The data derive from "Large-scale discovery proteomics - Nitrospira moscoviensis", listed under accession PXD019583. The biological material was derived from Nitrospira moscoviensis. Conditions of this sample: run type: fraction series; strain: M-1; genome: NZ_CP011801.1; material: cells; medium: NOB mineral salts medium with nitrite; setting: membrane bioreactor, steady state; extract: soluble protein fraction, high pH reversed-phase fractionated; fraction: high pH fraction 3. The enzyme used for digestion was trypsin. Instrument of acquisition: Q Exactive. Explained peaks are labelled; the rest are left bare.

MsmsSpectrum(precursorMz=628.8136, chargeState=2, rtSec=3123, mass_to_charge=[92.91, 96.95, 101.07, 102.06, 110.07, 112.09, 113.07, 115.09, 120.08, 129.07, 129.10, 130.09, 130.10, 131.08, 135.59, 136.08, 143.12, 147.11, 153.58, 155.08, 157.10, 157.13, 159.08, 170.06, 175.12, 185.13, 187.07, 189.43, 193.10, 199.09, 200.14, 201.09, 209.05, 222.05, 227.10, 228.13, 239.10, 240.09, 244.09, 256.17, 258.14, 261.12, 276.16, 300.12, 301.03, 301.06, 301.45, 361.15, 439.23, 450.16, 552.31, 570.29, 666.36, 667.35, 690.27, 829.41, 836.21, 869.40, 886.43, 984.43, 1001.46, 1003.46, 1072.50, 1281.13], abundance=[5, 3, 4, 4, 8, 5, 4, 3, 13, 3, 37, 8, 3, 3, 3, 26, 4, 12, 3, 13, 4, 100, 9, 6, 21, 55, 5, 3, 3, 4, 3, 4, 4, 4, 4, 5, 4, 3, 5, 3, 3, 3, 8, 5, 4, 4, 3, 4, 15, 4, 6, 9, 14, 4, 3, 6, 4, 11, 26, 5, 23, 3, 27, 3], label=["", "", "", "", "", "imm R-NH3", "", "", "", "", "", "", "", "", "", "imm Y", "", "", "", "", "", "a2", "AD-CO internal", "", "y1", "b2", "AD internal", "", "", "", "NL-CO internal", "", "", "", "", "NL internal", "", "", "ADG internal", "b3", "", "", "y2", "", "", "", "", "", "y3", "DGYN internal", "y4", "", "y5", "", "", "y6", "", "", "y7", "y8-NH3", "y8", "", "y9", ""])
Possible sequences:
- ALADGYNLYTR (prob. 99%)
Mods: none
Theoretical neutral mass: 1255.6197 Da
Precursor error: -5.6 ppm
Matched intensity: 61%
Backbone bonds with an ion: 9 of 10
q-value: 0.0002
Protein: Aminotransferase (NITMOv2_4823, A0A0K2GJS5)